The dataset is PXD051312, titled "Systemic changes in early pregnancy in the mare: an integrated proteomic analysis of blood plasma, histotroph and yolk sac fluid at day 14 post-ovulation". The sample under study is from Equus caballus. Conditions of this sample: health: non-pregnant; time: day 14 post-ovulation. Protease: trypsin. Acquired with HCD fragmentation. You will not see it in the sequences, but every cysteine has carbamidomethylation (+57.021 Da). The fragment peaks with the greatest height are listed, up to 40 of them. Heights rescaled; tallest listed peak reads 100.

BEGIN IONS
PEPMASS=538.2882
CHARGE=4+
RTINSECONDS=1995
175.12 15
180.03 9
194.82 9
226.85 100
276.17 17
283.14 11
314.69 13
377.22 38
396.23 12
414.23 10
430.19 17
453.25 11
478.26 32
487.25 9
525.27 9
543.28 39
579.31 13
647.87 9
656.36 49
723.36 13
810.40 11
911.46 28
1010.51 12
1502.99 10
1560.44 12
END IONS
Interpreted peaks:
175.12,y1
276.17,y2
377.22,y3
478.26,y4
579.31,y5
723.36,y7
810.40,y8
911.46,y9
1010.51,y10
430.19,b4
543.28,b5
656.36,b6
283.14,b3-H2O
525.27,b5-H2O
414.23,int GEKV
Candidate: GDKELLIGGEKVTSGSTTTTR, 99%
Monoisotopic mass: 2149.1226 Da; Matched intensity: 62%; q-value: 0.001; Measured neutral mass: 2149.124 Da; Order not fixed by the main ion series: G1-E4, I7-K11, G15-S16